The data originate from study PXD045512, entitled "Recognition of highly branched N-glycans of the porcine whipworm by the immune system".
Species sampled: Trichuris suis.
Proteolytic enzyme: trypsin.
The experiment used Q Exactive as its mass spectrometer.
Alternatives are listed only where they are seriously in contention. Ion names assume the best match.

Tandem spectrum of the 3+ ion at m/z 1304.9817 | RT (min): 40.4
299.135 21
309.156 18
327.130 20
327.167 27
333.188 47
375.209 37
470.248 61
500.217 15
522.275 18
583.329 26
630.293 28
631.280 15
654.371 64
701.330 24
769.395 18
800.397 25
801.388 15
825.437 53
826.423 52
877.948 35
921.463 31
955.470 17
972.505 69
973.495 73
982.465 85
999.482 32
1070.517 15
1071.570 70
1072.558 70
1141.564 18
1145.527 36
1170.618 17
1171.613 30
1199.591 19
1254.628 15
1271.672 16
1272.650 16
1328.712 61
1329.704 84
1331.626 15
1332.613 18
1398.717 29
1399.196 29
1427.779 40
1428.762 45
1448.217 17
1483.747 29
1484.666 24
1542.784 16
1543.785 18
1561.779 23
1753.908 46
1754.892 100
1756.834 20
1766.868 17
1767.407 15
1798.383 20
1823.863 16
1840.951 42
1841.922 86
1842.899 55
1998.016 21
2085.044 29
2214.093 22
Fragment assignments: [(299.135, "b(3)-H2O"), (309.156, "int(PTQ-H2O)"), (327.130, "int(PND)"), (327.167, "int(PTQ)"), (333.188, "y(3)"), (470.248, "y(4)"), (583.329, "y(5)"), (630.293, "int(PTQM[Oxidation]GV)"), (654.371, "y(6)"), (769.395, "y(7)"), (826.423, "y(8)"), (877.948, "y(17)++"), (921.463, "y(18)++"), (955.470, "y(9)-H2O"), (973.495, "y(9)"), (1072.558, "y(10)"), (1171.613, "y(11)"), (1254.628, "y(25)-H2O++"), (1272.650, "y(12)"), (1329.704, "y(13)"), (1398.717, "y(28)++"), (1428.762, "y(14)"), (1448.217, "y(29)++"), (1483.747, "y(30)++"), (1543.785, "y(15)"), (1561.779, "y(32)++"), (1754.892, "y(17)"), (1798.383, "y(36)++"), (1841.922, "y(18)"), (1998.016, "y(20)"), (2085.044, "y(21)"), (2214.093, "y(22)")]
Rank 1: NTTPTQM[Oxidation]GVAVAQAALQESGVSPNDVGTVVFGN[Deamidated]AIHSAR selected as M+1 [fair, 70%]; or NTTPTQM[Oxidation]GVAVAQAALQESGVSPN[Deamidated]DVGTVVFGNAIHSAR selected as M+1 [speculative, 15%]
Source protein: Acetyl-CoA C-acetyltransferase (M513_10372, A0A085NEL3)
Organism: Trichuris suis
Neutral mass: 3911.923 Da (M+1 peak)